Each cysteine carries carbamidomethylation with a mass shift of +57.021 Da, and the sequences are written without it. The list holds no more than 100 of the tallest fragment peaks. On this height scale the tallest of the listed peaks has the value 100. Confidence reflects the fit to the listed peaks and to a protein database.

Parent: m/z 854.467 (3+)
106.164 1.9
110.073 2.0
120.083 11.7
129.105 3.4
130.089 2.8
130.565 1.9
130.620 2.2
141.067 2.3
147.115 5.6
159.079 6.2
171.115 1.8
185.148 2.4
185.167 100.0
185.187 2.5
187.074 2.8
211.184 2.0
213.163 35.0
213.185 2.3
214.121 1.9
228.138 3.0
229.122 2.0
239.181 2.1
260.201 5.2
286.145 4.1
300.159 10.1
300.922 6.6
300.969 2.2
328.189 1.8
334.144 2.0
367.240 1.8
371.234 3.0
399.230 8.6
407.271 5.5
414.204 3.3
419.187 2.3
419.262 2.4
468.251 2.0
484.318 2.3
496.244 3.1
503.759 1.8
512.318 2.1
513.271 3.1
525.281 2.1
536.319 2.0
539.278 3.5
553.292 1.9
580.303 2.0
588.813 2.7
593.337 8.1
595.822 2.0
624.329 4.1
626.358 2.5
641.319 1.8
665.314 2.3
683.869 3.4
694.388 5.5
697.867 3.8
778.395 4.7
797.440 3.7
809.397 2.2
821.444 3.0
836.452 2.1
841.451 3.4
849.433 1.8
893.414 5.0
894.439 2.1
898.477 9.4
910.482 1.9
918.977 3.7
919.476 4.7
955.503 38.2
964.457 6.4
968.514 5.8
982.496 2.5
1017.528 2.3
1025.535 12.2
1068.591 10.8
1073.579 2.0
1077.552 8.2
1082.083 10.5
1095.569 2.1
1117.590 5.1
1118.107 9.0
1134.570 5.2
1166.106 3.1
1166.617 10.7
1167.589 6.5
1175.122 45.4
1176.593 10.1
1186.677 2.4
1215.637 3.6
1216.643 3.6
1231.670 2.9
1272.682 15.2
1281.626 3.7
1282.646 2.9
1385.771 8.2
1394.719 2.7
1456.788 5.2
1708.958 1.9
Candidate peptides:
1) VLN[Deamidated]ALNVENHALGFLGGFTGEFIK (99%)
Mods: deamidation on N3; Calculated mass: 2560.3326 Da; Explained intensity: 77%; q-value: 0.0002; Residues whose order the peaks leave open: E8-N9
Fragment assignments: 110.07 -> imm(H), 120.08 -> imm(F), 129.11 -> y(1)-H2O, 130.09 -> y(1)-NH3, 141.07 -> int(TG-H2O), 147.12 -> y(1), 159.08 -> int(TG), 171.12 -> int(LG), 185.17 -> a(2), 187.07 -> int(N[Deamidated]A), 213.16 -> b(2), 214.12 -> int(NV), 228.14 -> int(LN), 229.12 -> int(LN[Deamidated]), 260.20 -> y(2), 300.16 -> int(LN[Deamidated]A), 328.19 -> b(3), 334.14 -> int(GEF), 371.23 -> a(4), 399.23 -> b(4), 407.27 -> y(3), 414.20 -> int(N[Deamidated]ALN), 484.32 -> a(5), 512.32 -> b(5), 536.32 -> y(4), 553.29 -> b(10) 2+, 580.30 -> b(11)-NH3 2+, 588.81 -> b(11) 2+, 593.34 -> y(5), 626.36 -> b(6), 694.39 -> y(6), 797.44 -> y(15) 2+, 821.44 -> y(23) 3+, 836.45 -> b(8)-H2O, 841.45 -> y(7), 898.48 -> y(8), 910.48 -> y(17)-NH3 2+, 918.98 -> y(17) 2+, 919.48 -> y(17) 2+ isotope, 955.50 -> y(9), 968.51 -> b(9), 1025.54 -> y(19) 2+, 1068.59 -> y(10), 1073.58 -> y(20)-NH3 2+, 1082.08 -> y(20) 2+, 1117.59 -> y(21) 2+, 1166.11 -> y(22)-H2O 2+, 1166.62 -> y(22)-NH3 2+, 1175.12 -> y(22) 2+, 1176.59 -> b(11), 1215.64 -> y(11), 1216.64 -> y(11) isotope, 1231.67 -> y(23) 2+, 1272.68 -> y(12), 1385.77 -> y(13), 1456.79 -> y(14)

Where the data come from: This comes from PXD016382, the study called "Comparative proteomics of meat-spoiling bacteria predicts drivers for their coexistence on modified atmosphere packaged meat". Sample details: material: bacterial cells; medium: meat simulation medium; time: exponential growth phase. Digestion: trypsin. The fragmentation method was HCD, and the measurements were made on Q Exactive HF-X.